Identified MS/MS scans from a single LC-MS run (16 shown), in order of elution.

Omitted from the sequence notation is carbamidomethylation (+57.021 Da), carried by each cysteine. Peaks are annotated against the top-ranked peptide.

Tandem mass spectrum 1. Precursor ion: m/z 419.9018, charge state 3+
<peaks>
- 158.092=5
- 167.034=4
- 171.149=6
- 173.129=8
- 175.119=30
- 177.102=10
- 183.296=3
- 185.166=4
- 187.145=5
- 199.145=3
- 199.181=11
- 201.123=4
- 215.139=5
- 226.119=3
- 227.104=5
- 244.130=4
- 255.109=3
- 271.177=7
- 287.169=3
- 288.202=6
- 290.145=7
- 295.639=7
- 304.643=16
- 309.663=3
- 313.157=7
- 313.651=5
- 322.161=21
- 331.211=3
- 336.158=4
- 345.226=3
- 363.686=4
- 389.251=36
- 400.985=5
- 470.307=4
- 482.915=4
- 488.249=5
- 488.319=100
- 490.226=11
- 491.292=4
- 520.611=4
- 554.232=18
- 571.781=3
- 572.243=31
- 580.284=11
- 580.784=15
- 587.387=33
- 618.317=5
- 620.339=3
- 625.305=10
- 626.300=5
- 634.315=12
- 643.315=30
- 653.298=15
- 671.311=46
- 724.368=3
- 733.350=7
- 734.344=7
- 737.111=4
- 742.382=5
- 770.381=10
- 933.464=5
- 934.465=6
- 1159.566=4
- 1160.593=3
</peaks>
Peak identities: y1 (175.119), y2 (288.202), y3 (389.251), y4 (488.319), y5 (587.387), b5 (572.243), b6 (671.311), b6++ (336.158), b7 (770.381), y1-NH3 (158.092), y2-NH3 (271.177), y4-H2O (470.307), b5-H2O (554.232), b6-H2O (653.298), a6 (643.315), a7 (742.382), int VV-CO (171.149), int VT-CO (173.129), int TI-CO (187.145), int VV (199.145), int VT (201.123), int TI (215.139)
Putative peptide: EGRDNVVVTIR (near certain, 99%)
Backbone bonds with an ion: 6 of 10
Protein match: Dihydrolipoyl dehydrogenase (lpdA, O66945)
Apparently also in the isolation window: ILGTKPESIDKAEDR [z=4] - y2 (290.145), y4 (490.226), y5 (618.317), y6 (733.350), y8 (933.464), y10 (1159.566)

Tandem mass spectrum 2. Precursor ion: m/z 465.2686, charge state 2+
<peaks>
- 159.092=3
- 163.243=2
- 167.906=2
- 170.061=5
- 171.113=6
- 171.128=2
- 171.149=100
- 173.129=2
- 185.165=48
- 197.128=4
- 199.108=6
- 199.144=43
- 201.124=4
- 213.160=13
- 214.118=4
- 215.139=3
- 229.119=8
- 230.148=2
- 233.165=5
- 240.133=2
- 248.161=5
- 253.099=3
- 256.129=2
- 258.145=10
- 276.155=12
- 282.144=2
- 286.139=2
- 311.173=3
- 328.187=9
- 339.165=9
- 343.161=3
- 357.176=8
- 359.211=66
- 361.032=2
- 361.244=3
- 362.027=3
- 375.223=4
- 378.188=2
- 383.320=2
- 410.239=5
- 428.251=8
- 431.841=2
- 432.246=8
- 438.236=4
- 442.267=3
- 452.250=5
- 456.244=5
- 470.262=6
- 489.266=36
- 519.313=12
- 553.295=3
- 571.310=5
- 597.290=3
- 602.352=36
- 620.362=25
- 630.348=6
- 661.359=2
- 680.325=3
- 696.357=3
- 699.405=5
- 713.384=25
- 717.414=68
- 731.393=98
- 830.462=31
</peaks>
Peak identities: y2 (276.155), y3 (375.223), y4 (432.246), y5 (489.266), y6 (602.352), y7 (731.393), y8 (830.462), b2 (199.144), b3 (328.187), y2-H2O (258.145), y7-H2O (713.384), a2 (171.149), int LG (171.113), int VE-CO (201.124), int GGV (214.118), int VE (229.119), int GVE (286.139), int GGVE (343.161), int ELGG (357.176)
Putative peptide: VVELGGVEK (near certain, 99%)
Backbone bonds with an ion: 7 of 8
Protein match: Octoprenyl-diphosphate synthase (ispB, O67044)
Apparently also in the isolation window: VLPTGTITK [z=2] - b2 (213.160), y2 (248.161), y3 (361.244), y5 (519.313), y6 (620.362), y7 (717.414)

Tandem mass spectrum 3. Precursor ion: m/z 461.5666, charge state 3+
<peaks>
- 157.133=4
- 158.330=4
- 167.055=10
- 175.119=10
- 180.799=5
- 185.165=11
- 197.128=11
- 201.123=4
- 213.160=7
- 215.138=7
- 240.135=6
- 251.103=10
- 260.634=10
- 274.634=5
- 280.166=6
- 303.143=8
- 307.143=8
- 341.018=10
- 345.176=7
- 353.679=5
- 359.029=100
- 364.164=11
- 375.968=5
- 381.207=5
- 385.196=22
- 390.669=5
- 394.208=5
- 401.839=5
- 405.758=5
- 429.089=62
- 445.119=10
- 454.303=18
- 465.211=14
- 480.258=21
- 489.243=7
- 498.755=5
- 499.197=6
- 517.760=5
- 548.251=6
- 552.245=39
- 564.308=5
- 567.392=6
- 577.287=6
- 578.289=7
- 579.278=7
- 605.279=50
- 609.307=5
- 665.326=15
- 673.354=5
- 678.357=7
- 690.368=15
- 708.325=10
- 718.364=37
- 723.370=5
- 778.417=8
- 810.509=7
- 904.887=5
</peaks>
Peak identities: y2 (307.143), y3 (364.164), y4 (465.211), y5 (552.245), y6 (665.326), y7 (778.417), b4 (385.196), b5 (548.251), b5++ (274.634), b6 (605.279), b6++ (303.143), b7 (718.364), a6 (577.287), a7 (690.368)
Putative peptide: RGGNYGLLSTGCK (near certain, 99%)
Backbone bonds with an ion: 8 of 12
Protein match: Ribosome hibernation promoting factor (hpf, O67537)

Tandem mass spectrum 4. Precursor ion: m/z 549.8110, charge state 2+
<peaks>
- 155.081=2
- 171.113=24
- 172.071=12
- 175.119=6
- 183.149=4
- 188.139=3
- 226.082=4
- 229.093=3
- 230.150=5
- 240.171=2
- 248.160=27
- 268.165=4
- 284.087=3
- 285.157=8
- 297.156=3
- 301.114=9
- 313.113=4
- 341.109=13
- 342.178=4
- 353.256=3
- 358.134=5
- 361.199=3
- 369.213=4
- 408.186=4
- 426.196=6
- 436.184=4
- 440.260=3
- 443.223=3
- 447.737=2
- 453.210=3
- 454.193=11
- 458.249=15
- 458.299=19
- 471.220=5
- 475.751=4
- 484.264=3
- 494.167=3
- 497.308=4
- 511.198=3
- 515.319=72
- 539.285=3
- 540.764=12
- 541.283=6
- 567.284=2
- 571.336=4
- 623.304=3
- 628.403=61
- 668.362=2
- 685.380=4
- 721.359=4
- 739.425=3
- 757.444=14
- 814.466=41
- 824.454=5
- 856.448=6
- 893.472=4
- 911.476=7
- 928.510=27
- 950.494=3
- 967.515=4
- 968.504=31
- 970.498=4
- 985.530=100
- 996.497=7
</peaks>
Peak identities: y2 (248.160), y4 (458.299), y5 (515.319), y6 (628.403), y7 (757.444), y8 (814.466), y9 (928.510), y10 (985.530), b2 (171.113), b3 (285.157), b4 (342.178), b5 (471.220), y2-H2O (230.150), y5-H2O (497.308), y9-NH3 (911.476), y10-H2O (967.515), y10-NH3 (968.504), y10-H2O++ (484.264), b5-H2O (453.210), b5-NH3 (454.193), a5 (443.223), int GP (155.081), int GN (172.071), int GNG (229.093), int IGP (268.165), int NGE (301.114), int GNGE (358.134), int GPIT (369.213)
Putative peptide: IGNGEIGPITK (near certain, 99%)
Backbone bonds with an ion: 8 of 10
Protein match: Probable branched-chain-amino-acid aminotransferase (ilvE, O67733)
Apparently also in the isolation window: QNGNNLPWR [z=2] - y1 (175.119), y2 (361.199), y3 (458.249), y4 (571.336), y5 (685.380), y7 (856.448)

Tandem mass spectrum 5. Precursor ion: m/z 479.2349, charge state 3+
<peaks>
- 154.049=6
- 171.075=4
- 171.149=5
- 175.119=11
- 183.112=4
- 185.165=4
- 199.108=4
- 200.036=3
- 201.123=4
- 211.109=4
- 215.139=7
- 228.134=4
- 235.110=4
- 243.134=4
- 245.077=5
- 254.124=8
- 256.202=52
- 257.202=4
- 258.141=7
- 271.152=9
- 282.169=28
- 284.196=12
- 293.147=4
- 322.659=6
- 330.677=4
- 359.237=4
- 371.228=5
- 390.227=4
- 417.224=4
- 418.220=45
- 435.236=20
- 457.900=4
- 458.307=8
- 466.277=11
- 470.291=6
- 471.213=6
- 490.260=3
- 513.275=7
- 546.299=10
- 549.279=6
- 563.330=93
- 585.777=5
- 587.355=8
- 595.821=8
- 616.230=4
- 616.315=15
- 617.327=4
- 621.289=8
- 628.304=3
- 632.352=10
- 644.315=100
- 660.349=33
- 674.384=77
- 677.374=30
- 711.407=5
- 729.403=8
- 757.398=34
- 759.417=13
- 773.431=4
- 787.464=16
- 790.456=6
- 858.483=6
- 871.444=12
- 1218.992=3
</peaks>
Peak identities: y5 (513.275), y6 (660.349), y6++ (330.677), y7 (759.417), y8 (858.483), b2-CH4SO (171.075), precursor-CH4SO+++ (457.900)
Putative peptide: SM[Oxidation]EDVVVFHAGTK (very likely, 90%)
Backbone bonds with an ion: 4 of 12
Protein match: Phosphoribosylamine--glycine ligase (purD, O66949)
Apparently also in the isolation window: NRFPELNPYRK [z=3] - b2 (271.152), b3 (418.220), y3 (466.277), y4 (563.330), b5 (644.315), y5 (677.374), b6 (757.398), y6 (790.456), b7 (871.444)

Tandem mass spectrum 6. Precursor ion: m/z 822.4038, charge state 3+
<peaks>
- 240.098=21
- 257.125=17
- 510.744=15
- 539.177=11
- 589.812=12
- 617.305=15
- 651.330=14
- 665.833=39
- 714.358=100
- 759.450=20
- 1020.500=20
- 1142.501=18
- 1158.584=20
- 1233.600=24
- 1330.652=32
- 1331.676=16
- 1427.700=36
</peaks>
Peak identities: y5 (651.330), y10 (1233.600), y10++ (617.305), y11 (1330.652), y11++ (665.833), y12 (1427.700), y12++ (714.358), b2 (257.125), b2-NH3 (240.098), b9-H2O (1020.500)
Putative peptide: QQAPQQQQTPPPQTQQPMFTR (very likely, 90%)
Backbone bonds with an ion: 5 of 20
Protein match: Iron-sulfur cluster carrier protein (mrp, O66946)

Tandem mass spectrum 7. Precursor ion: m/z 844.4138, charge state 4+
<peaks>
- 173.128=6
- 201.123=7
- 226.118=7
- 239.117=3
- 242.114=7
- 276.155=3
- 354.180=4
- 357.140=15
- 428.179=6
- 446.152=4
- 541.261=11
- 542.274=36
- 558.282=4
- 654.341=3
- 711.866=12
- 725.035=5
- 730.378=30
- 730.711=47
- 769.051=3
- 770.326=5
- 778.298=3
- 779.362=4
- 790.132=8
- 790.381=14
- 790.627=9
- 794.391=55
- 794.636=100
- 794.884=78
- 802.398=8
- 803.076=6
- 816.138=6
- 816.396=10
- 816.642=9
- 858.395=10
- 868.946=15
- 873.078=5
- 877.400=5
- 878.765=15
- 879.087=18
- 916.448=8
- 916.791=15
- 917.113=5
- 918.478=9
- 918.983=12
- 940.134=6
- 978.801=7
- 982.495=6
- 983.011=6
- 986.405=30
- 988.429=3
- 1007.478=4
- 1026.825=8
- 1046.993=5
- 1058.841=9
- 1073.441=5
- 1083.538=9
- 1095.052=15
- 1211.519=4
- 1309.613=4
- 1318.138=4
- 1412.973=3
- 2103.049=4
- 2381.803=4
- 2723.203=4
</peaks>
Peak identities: y2 (276.155), y5 (558.282), y8 (858.395), y10 (1083.538), y10++ (542.274), y13++ (711.866), y16++ (868.946), y17++ (918.478), y18++ (982.495), y20++ (1095.052), y20+++ (730.378), y22+++ (802.398), y24+++ (878.765), y25+++ (916.448), y26+++ (940.134), y28+++ (1007.478), y30+++ (1058.841), y31++++ (816.138), b2 (201.123), y5-NH3 (541.261), y12-H2O++ (654.341), a2 (173.128), int SPG (242.114), int PGSD (357.140), int PGSDA (428.179), int NDTD (446.152), y20+++ M+1 (730.711), y31++++ M+1 (816.396), y31++++ M+2 (816.642), y25+++ M+1 (916.791), y17++ M+1 (918.983)
Putative peptide: LSPGSDAINDTDPQQVGKEPLEPKGENPNAEK (very likely, 90%)
Backbone bonds with an ion: 16 of 31
Protein match: Probable 2,3-bisphosphoglycerate-independent phosphoglycerate mutase (apgM, O66820)

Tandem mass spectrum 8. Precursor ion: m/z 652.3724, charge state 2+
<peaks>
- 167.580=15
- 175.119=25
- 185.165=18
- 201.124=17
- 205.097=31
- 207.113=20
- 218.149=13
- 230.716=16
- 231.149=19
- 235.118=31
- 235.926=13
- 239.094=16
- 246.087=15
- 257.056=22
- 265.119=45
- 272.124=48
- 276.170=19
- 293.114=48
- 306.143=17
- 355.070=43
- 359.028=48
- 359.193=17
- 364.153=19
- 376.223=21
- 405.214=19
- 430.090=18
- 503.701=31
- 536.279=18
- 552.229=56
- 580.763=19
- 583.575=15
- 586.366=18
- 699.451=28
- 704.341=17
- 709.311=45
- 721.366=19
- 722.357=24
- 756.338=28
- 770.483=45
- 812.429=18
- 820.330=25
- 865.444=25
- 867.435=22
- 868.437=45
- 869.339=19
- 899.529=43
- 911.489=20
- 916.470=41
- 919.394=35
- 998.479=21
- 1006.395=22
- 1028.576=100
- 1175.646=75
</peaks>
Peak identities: y1 (175.119), y5 (586.366), y6 (699.451), y7 (770.483), y8 (899.529), y9 (1028.576), y10 (1175.646), b2 (276.170), b3 (405.214)
Putative peptide: KFEEAIQAIVR (near certain, 99%)
Backbone bonds with an ion: 7 of 10
Protein match: Uncharacterized protein aq_243 (aq_243, O66606)

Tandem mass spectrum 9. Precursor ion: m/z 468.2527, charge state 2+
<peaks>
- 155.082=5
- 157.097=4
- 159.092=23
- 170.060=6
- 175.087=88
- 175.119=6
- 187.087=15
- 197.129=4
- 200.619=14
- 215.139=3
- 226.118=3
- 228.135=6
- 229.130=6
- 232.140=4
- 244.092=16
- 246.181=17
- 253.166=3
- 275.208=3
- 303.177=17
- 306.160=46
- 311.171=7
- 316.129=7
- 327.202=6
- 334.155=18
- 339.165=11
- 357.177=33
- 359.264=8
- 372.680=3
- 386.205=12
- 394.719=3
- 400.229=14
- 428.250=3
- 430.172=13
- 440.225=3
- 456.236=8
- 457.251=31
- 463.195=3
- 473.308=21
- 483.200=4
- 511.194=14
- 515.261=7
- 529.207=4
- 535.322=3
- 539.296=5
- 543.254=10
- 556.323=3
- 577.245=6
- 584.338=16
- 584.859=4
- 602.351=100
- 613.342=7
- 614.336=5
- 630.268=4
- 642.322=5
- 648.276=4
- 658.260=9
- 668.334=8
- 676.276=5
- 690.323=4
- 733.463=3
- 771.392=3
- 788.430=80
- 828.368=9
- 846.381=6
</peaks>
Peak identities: y2 (246.181), y3 (359.264), y4 (473.308), y5 (602.351), y6 (788.430), y6++ (394.719), b2 (334.155), b3 (463.195), b4 (577.245), b5 (690.323), y5-H2O (584.338), y6-NH3++ (386.205), a2 (306.160), int NL (228.135), int EN (244.092), int WE (316.129), int NLV (327.202), int ENL-H2O (339.165), int ENL (357.177), int WEN (430.172), int WENL (543.254), Imm-W (159.092)
Putative peptide: FWENLVK (near certain, 99%)
Backbone bonds with an ion: 5 of 6
Protein match: 3-oxoacyl-[acyl-carrier-protein] synthase 2 (fabF, O67612)
Apparently also in the isolation window: EDFHFIGVGPAGR [z=3] - y1 (175.119), y2 (232.140), y3 (303.177), y4 (400.229), y5 (457.251), b4 (529.207), y6 (556.323), y7 (613.342), b5 (676.276), b7 (846.381)

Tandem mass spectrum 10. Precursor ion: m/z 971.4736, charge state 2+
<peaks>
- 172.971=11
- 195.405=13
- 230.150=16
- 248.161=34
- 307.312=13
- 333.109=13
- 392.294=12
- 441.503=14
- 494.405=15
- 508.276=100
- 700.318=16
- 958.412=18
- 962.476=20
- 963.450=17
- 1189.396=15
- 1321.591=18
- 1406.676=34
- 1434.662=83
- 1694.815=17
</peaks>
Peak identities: y2 (248.161), y4 (508.276), b8 (958.412), b11 (1321.591), b12 (1434.662), y2-H2O (230.150), a12 (1406.676), precursor-H2O++ (962.476)
Putative peptide: RGEIEDEELYSLPYTK (very likely, 90%)
Backbone bonds with an ion: 4 of 15
Protein match: Flavin-dependent thymidylate synthase (thyX, O66883)

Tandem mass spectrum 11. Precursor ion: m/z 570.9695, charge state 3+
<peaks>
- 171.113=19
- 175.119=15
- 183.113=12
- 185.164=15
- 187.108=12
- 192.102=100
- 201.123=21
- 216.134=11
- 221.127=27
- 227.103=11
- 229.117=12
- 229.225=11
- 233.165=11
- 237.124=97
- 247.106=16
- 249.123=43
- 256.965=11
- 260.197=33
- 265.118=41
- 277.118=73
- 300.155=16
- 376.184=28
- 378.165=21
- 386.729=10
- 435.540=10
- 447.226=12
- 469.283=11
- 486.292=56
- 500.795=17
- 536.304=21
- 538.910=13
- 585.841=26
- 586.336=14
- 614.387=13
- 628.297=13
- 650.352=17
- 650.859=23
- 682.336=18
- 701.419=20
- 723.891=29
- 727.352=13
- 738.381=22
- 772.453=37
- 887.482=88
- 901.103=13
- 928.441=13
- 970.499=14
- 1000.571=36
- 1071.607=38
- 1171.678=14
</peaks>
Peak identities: y2 (260.197), y4 (486.292), y5 (614.387), y6 (701.419), y7 (772.453), y7++ (386.729), y8 (887.482), y9 (1000.571), y9++ (500.795), y10 (1071.607), y10++ (536.304), y11++ (585.841), y12++ (650.352), y13++ (723.891), b2 (265.118), b2-H2O (247.106), a2 (237.124), int VA (171.113), int EV-CO (201.123), int SK (216.134), int TF-CO (221.127), int PE (227.103), int EV (229.117), int TF (249.123), int FE (277.118), int EVA (300.155), int FEV (376.184), int TFE (378.165), int FEVA (447.226), y12++ M+1 (650.859)
Putative peptide: YTFEVALDASKPEIK (near certain, 99%)
Backbone bonds with an ion: 11 of 14
Protein match: Large ribosomal subunit protein uL23 (rplW, O66433)

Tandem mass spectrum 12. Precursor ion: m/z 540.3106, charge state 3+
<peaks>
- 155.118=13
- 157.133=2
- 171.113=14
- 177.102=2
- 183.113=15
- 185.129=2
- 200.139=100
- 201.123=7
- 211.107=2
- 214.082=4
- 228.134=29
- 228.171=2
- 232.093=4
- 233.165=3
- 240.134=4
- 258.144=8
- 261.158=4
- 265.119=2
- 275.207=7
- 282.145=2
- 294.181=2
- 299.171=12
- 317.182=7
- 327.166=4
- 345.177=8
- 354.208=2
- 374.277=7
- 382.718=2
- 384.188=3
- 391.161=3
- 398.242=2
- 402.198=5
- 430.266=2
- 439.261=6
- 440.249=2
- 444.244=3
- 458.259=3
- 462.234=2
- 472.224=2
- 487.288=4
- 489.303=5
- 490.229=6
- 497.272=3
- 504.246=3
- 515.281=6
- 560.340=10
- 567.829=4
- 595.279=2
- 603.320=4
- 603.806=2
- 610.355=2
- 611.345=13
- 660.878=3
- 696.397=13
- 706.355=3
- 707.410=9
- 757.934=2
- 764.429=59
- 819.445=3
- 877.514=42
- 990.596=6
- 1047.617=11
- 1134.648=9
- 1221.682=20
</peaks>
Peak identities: y2 (275.207), y3 (374.277), y4 (489.303), y5 (560.340), y6 (707.410), y6++ (354.208), y7 (764.429), y7++ (382.718), y8 (877.514), y8++ (439.261), y9 (990.596), y10 (1047.617), y11 (1134.648), y11++ (567.829), y12 (1221.682), y12++ (611.345), y13++ (660.878), y14++ (696.397), b2 (228.134), b3 (299.171), b4 (398.242), y9-NH3++ (487.288), b2-NH3 (211.107), b3-NH3 (282.145), a2 (200.139), int IA-CO (157.133), int AV (171.113), int IA (185.129), int SSG-H2O (214.082), int VK (228.171), int SSG (232.093), int AVS-H2O (240.134), int AVS (258.144), int AVSS (345.177), int GFAD (391.161)
Putative peptide: NIAVSSGILGFADVKK (near certain, 99%)
Backbone bonds with an ion: 13 of 15
Protein match: Thiamine-phosphate synthase 1 (thiE1, O66833)

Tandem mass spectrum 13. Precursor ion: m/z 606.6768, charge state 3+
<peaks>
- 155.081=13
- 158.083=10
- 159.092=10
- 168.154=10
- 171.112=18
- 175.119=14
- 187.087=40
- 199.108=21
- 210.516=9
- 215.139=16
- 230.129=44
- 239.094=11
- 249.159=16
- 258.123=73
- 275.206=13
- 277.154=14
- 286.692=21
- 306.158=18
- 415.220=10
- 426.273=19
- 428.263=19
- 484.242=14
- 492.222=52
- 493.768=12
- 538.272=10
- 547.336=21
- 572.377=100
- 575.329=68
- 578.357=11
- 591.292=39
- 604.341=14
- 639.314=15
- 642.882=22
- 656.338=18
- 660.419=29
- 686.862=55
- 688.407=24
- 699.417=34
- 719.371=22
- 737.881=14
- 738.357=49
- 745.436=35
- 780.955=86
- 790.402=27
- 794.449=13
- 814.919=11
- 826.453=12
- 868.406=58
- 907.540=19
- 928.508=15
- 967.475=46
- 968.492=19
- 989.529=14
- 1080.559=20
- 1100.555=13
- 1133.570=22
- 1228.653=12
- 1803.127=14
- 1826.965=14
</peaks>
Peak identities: y2 (275.206), y5 (572.377), y5++ (286.692), y11++ (578.357), y12++ (642.882), y13++ (699.417), y14++ (780.955), b2 (258.123), b10 (1133.570), b11-H2O (1228.653), a2 (230.129), int PSLK (426.273), Imm-W (159.092)
Putative peptide: AWYIEGGKDLIPSLKK (very likely, 90%)
Backbone bonds with an ion: 7 of 15
Protein match: Uncharacterized protein aq_1850 (aq_1850, O67702)

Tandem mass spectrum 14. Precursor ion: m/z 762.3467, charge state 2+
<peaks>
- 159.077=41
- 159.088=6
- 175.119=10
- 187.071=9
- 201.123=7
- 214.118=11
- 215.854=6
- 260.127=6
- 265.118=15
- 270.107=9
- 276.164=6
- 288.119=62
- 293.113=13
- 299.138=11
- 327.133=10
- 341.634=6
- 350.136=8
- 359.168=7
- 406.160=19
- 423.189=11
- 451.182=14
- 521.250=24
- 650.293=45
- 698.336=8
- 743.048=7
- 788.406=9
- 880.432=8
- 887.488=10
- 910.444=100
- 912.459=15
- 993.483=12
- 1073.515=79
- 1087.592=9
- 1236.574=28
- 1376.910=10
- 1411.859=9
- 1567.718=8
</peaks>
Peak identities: y1 (175.119), y2 (276.164), y4 (521.250), y5 (650.293), y7 (910.444), y8 (1073.515), y9 (1236.574), b2 (159.077), b3 (288.119), b4 (451.182), b3-H2O (270.107), a3 (260.127), a4 (423.189), int GE (187.071), int EY-CO (265.118), int EY (293.113), int YY-CO (299.138), int YY (327.133), int GEY (350.136)
Putative peptide: TGEYYFIEMNTR (near certain, 99%)
Backbone bonds with an ion: 8 of 11
Protein match: Biotin carboxylase (accC2, O67449)

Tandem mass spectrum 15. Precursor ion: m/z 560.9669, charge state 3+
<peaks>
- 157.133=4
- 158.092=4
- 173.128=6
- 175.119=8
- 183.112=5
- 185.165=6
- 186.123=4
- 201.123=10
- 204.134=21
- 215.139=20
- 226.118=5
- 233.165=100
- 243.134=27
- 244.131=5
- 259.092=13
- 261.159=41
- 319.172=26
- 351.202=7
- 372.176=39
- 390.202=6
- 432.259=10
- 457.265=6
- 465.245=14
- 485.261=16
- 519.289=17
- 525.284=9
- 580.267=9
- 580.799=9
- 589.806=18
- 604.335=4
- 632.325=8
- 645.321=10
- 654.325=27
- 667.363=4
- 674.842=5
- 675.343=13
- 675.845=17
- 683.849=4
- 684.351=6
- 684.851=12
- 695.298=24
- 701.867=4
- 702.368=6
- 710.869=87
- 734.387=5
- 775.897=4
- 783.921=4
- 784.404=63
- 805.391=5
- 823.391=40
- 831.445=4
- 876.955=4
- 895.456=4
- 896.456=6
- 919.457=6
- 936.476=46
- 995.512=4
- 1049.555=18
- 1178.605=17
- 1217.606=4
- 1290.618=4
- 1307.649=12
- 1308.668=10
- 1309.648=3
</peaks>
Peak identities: y2 (204.134), y3 (351.202), y4 (465.245), y5 (580.267), y6 (695.298), y7 (823.391), y8 (936.476), y9 (1049.555), y9++ (525.284), y10 (1178.605), y10++ (589.806), y11 (1307.649), y11++ (654.325), y12++ (710.869), y13++ (784.404), b2 (261.159), b5 (632.325), y2-H2O (186.123), y7-H2O (805.391), y8-NH3 (919.457), y10-H2O++ (580.799), y11-NH3 (1290.618), y11-H2O++ (645.321), y12-H2O++ (701.867), a2 (233.165), a5 (604.335), int LE-CO (215.139), int LE (243.134), int KD (244.131), int EE (259.092), int LEE (372.176), int FLE (390.202), int LEEI (485.261), y12-H2O++ M+1 (702.368)
Putative peptide: IFLEEIIKDDNFGK (near certain, 99%)
Backbone bonds with an ion: 12 of 13
Protein match: CRISPR type III-associated protein domain-containing protein (aq_380, O66701)

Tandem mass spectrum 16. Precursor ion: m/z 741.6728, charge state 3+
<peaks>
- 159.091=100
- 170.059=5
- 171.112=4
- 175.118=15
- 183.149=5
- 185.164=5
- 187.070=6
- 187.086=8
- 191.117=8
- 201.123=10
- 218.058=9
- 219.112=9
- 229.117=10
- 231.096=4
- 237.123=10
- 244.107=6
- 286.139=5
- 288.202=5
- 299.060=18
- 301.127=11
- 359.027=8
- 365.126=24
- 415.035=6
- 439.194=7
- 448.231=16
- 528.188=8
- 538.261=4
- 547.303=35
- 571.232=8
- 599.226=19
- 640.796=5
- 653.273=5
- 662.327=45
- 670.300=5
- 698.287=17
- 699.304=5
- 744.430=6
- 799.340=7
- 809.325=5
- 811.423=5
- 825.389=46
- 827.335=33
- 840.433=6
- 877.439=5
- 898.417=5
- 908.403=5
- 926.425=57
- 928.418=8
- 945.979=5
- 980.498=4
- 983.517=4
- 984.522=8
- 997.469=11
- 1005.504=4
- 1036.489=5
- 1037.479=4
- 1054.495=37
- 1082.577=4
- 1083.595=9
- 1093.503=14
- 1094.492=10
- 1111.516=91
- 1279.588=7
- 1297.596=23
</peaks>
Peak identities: y1 (175.118), y2 (288.202), y3 (448.231), y4 (547.303), y5 (662.327), y6 (825.389), y8 (997.469), y9 (1054.495), y10 (1111.516), y11 (1297.596), b2 (218.058), b3 (365.126), b4 (528.188), b5 (599.226), b6 (698.287), b7 (827.335), y9-H2O (1036.489), y10-H2O (1093.503), y11-H2O (1279.588), b7-H2O (809.325), a5 (571.232), a6 (670.300), a7 (799.340), int AV (171.112), int VE-CO (201.123), int VE (229.117), int WG (244.107), int WGG (301.127), int GFYA (439.194), Imm-W (159.091)
Putative peptide: CGFYAVEVWGGATYDVCLR (near certain, 99%)
Backbone bonds with an ion: 16 of 18
Protein match: Pyruvate carboxylase subunit B (ENJ61_02655, A0A7C5L272)

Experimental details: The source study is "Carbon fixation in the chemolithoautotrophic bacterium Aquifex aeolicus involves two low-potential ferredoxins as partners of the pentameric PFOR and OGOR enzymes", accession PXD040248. Biological source: Aquifex aeolicus. Sample details: strain: VF5; material: cells; medium: SME mineral medium with H2/CO2 and thiosulfate; time: late exponential phase; extract: soluble fraction. The digestion used trypsin. Spectra from Q Exactive, fragmentation method HCD.